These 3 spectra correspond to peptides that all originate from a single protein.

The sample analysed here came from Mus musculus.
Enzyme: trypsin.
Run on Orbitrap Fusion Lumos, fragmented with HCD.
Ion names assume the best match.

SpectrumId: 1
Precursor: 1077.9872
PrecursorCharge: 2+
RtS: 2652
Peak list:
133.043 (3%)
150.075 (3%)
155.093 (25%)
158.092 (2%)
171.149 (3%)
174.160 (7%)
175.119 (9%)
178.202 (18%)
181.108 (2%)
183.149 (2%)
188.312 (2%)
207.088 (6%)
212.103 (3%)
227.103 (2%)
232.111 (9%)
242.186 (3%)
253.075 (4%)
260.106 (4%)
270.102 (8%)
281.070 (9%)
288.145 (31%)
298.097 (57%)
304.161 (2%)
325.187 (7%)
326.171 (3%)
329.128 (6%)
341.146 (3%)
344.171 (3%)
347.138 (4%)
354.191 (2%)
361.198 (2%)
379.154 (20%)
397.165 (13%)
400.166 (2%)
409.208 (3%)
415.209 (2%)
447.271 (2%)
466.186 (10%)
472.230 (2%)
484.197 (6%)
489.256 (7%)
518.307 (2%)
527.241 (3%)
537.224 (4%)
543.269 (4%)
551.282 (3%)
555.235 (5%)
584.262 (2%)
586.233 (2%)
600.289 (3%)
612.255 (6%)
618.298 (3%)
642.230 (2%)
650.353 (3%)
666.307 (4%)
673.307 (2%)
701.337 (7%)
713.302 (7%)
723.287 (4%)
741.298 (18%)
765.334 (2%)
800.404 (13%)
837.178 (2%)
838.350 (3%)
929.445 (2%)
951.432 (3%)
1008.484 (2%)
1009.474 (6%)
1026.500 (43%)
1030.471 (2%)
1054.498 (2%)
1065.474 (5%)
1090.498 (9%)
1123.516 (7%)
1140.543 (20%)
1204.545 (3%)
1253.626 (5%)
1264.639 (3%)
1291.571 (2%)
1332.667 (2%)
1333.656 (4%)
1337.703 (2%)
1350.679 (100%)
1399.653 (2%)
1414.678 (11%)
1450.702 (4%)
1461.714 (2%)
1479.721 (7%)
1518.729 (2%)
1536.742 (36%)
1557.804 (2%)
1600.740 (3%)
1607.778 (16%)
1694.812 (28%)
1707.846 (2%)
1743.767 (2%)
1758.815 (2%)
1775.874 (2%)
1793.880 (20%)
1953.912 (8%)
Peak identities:
ion	m/z
imm(C(cam))	133.043
y1-NH3	158.092
y1	175.119
a2	270.102
b2	298.097
int(PIN)	325.187
int(PEV)	326.171
int(C[Carbamidomethyl]VS-H2O)	329.128
int(NPE)	341.146
y2-NH3	344.171
int(C[Carbamidomethyl]VS)	347.138
y2	361.198
b3-H2O	379.154
b3	397.165
b4-H2O	466.186
y3-NH3	472.230
b4	484.197
y3	489.256
a5	527.241
b5-H2O	537.224
int(PINPE)	551.282
b5	555.235
a6	584.262
y4-H2O	600.289
b6	612.255
y4	618.298
int(PINPEV)	650.353
y5-CH4SO	701.337
a7	713.302
b7-H2O	723.287
b7	741.298
y5	765.334
y6-CH4SO	800.404
b8	838.350
y16(2+)	929.445
b9	951.432
y8-CH4SO	1026.500
b10	1065.474
y8	1090.498
y9-CH4SO	1140.543
y9	1204.545
y10-CH4SO	1253.626
b12	1291.571
y11-CH4SO	1350.679
y11	1414.678
y12-CH4SO	1479.721
y13-CH4SO	1536.742
y13	1600.740
y14-CH4SO	1607.778
y15-CH4SO	1694.812
y15	1758.815
y16-CH4SO	1793.880
y17-CH4SO	1953.912
Hits: {"HC[Carbamidomethyl]VSAGEPINPEVM[Oxidation]EQWR": "confident, 99%"}

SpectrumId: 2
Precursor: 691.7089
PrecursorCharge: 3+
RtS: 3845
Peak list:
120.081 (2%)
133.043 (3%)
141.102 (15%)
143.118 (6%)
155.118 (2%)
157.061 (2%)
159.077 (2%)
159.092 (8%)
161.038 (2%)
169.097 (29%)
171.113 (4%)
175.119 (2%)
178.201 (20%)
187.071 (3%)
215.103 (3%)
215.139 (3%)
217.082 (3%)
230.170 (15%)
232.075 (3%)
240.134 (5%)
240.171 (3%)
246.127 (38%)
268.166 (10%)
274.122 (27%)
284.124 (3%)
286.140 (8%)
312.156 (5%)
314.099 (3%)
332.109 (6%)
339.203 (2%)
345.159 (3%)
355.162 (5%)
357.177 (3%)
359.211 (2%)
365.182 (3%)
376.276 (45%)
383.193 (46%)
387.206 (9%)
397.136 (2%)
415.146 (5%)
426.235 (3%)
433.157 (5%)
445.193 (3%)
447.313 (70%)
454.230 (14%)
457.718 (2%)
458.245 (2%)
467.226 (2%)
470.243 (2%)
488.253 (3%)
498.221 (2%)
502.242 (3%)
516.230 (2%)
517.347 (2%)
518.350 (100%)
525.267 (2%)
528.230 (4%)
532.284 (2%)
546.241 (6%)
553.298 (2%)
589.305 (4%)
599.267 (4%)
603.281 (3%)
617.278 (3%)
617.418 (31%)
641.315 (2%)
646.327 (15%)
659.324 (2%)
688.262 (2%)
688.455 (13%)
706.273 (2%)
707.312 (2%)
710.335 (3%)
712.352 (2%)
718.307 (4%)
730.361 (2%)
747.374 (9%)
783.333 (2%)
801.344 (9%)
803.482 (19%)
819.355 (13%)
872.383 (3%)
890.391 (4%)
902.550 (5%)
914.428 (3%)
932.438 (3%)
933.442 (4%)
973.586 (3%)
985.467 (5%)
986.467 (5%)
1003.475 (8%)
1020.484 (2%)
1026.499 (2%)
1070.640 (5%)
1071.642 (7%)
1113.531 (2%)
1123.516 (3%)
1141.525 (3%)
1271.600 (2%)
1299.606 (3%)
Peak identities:
ion	m/z
a1	133.043
int(AP-CO)	141.102
int(AV-CO)	143.118
int(DA-CO)	159.077
int(AP)	169.097
int(AV)	171.113
int(DA)	187.071
int(VD)	215.103
int(IT)	215.139
int(TD)	217.082
whole tag	230.170
int(APA)	240.134
a2	246.127
int(PAV)	268.166
b2	274.122
int(AVD)	286.140
int(TDD-H2O)	314.099
int(TDD)	332.109
int(APAV)	339.203
int(AVDA)	357.177
a3	359.211
y1	376.276
int(PAVD)	383.193
b3	387.206
int(TDDT)	433.157
int(ITDD)	445.193
y2	447.313
int(PAVDA)	454.230
b4-H2O	470.243
b4	488.253
y3	518.350
int(PAVDAV)	553.298
b5	603.281
y4	617.418
y5	688.455
b6	718.307
b7-H2O	801.344
y6	803.482
b7	819.355
y7	902.550
b8-H2O	914.428
b8	932.438
y8	973.586
b9-H2O	985.467
b9-H2O M+1	986.467
b9	1003.475
y9	1070.640
Hits: {"C[Carbamidomethyl]IITDDTLAPAVDAVAAK[TMT6plex]": "confident, 99%"}

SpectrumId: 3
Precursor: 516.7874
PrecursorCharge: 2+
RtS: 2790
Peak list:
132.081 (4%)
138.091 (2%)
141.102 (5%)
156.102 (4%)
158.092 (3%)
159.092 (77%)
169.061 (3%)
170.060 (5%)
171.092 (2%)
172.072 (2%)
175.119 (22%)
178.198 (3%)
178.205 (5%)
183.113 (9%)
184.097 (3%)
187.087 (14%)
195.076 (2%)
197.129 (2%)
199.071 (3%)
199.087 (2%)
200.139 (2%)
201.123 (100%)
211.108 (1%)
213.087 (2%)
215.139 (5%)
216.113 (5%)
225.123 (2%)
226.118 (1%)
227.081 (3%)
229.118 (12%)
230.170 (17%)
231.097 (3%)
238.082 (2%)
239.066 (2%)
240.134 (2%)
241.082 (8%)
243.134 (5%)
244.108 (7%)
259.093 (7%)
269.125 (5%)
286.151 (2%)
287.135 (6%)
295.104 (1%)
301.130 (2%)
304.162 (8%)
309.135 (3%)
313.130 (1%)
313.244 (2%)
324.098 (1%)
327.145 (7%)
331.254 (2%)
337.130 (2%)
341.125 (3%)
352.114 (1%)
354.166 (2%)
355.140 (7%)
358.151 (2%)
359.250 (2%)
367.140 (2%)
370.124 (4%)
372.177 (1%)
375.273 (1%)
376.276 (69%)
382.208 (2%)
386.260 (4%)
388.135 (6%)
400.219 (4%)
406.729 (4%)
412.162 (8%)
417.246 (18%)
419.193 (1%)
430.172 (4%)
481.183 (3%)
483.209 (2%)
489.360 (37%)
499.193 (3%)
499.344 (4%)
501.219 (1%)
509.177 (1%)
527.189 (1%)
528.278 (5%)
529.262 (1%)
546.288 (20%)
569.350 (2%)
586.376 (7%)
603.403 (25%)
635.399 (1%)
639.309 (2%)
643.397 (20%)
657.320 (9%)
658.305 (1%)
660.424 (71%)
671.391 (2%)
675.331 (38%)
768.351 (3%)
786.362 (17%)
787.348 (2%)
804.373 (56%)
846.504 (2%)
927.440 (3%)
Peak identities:
ion	m/z
imm(W)	159.092
b2-H2O	169.061
whole tag	230.170
int(GWG)	301.130
b3-H2O	355.140
int(WGN)	358.151
y1-NH3	359.250
y1	376.276
b4-H2O	412.162
b4	430.172
y2	489.360
b5-NH3	527.189
y3-NH3	586.376
y3	603.403
y4-NH3	643.397
y4	660.424
y5	846.504
Hits: {"EGWGNLK[TMT6plex]": "confident, 99%"}

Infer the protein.
Acyl-coenzyme A synthetase ACSM3, mitochondrial (Acsm3, Q3UNX5).

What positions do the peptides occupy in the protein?
CIITDDTLAPAVDAVAAK (164-181), EGWGNLK (197-203), HCVSAGEPINPEVMEQWR (342-359).

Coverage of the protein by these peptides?
7% of the sequence (43 out of 580 residues).